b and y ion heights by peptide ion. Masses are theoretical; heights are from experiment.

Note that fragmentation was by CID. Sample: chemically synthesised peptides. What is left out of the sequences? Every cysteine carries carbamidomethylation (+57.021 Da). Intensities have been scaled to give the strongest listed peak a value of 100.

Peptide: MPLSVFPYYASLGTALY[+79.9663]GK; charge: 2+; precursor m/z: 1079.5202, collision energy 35
342.185=3 (b3)
429.217=2 (b4)
447.164=7 (y3)
528.285=5 (b5)
560.248=4 (y4)
612.289=2 (y11++)
631.285=4 (y5)
675.353=12 (b6)
732.333=3 (y6)
742.347=2 (y13++)
772.406=1 (b7)
789.354=12 (y7)
815.881=5 (y14++)
902.438=6 (y8)
935.470=3 (b8)
965.474=2 (y17++)
989.470=13 (y9)
1014.000=4 (y18++)
1060.507=12 (y10)
1098.533=3 (b9)
1169.570=6 (b10)
1223.571=10 (y11)
1256.602=2 (b11)
1369.686=4 (b12)
1386.634=9 (y12)
1426.708=1 (b13)
1483.687=100 (y13)
1527.755=1 (b14)
1598.792=2 (b15)
1630.755=45 (y14)
1711.876=3 (b16)
1729.824=5 (y15)
1816.856=5 (y16)
1929.940=1 (y17)
1954.906=1 (b17)

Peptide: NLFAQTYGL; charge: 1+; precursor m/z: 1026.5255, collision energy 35
352.187=2 (y3)
375.203=11 (b3)
446.240=12 (b4)
453.234=2 (y4)
574.298=21 (b5)
581.293=15 (y5)
652.330=15 (y6)
675.346=53 (b6)
799.398=16 (y7)
838.409=100 (b7)
895.431=27 (b8)
912.483=3 (y8)

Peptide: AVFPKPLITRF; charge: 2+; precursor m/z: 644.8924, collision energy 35
318.181=4 (b3)
322.187=1 (y2)
373.732=13 (y6++)
423.235=4 (y3)
437.779=23 (y7++)
486.305=44 (y8++)
536.319=4 (y4)
543.329=1 (b5)
559.840=92 (y9++)
562.353=13 (b10++)
609.374=3 (y10++)
649.403=2 (y5)
746.456=100 (y6)
874.551=8 (y7)
971.604=52 (y8)
1118.672=4 (y9)
1123.699=1 (b10)

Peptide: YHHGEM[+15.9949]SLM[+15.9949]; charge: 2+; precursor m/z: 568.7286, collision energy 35
166.053=29 (y1)
279.137=20 (y2)
301.130=26 (b2)
366.169=14 (y3)
386.148=9 (b6++)
418.667=6 (y7++)
429.664=11 (b7++)
438.188=14 (b3)
486.206=100 (b8++)
487.197=29 (y8++)
495.210=14 (b4)
513.205=23 (y4)
624.253=9 (b5)
642.247=3 (y5)
699.269=3 (y6)
771.288=37 (b6)
836.328=20 (y7)
858.320=11 (b7)
971.404=66 (b8)
973.387=6 (y8)

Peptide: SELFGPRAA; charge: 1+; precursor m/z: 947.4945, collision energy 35
330.166=1 (b3)
414.246=4 (y4)
471.267=5 (y5)
534.256=1 (b5)
618.336=6 (y6)
731.420=100 (y7)
787.410=23 (b7)
858.447=80 (b8)
860.462=1 (y8)

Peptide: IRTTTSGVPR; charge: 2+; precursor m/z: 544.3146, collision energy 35
175.119=9 (y1)
270.192=15 (b2)
272.172=23 (y2)
371.240=6 (y3)
409.722=1 (y8++)
428.262=13 (y4)
457.259=2 (b9++)
472.288=3 (b4)
487.773=15 (y9++)
515.294=20 (y5)
573.336=3 (b5)
616.341=16 (y6)
660.367=3 (b6)
717.389=38 (y7)
816.457=81 (b8)
818.437=100 (y8)
913.510=13 (b9)

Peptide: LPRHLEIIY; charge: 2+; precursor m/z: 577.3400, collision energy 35
295.165=6 (y2)
373.719=7 (b6++)
430.261=50 (b7++)
486.803=100 (b8++)
520.798=1 (y8++)
617.388=2 (b5)
746.431=7 (b6)
859.515=17 (b7)
972.599=2 (b8)